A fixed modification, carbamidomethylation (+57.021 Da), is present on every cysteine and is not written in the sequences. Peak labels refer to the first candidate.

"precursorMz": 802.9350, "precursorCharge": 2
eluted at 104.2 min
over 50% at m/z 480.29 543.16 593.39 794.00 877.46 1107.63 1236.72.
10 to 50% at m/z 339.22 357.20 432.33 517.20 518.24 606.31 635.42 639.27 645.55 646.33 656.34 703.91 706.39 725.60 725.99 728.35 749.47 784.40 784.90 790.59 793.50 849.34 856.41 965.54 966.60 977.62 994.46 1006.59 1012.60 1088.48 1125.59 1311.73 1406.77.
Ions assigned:
480.29	y3+ +WFK
593.39	y4+ +I
749.47	y6+ +GV
877.46	y7+ +Q
1006.59	y8+ +E
1107.63	y9+ +T
1236.72	y10+ +E
1406.77	y12+ +GL
703.91	y12++
728.35	b7+
856.41	b8+ +Q
1012.60	b10+ +GV
1125.59	b11+ +I
1311.73	b12+ +W
994.46	b10-H2O+
794.00	parent-H2O++
First choice: VVGLETEQGVIWFK (0.99)
PTMs: none
Mass error: -3.5 ppm
Cleavages seen: 9 of 13
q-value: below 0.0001
Protein match: Uncharacterized protein (AB1Y20_018303, A0AB34JRV2)
Protein's organism: Prymnesium parvum
Measured neutral mass: 1603.855 Da
Order taken from the database: G3-L4, G9-V10, F13-K14

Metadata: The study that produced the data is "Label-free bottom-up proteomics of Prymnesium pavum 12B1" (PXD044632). Material from Prymnesium parvum was analysed. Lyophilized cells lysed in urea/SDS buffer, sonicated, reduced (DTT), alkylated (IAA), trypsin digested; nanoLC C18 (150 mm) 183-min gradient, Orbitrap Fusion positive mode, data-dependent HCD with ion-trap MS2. The sample: strain: 12B1; material: lyophilized cell pellet; extract: tryptic peptides (urea/SDS lysate). The enzyme used for digestion was trypsin. Spectra from Orbitrap Fusion, fragmentation method CID. The fragment scans are low resolution (about ±0.5 m/z).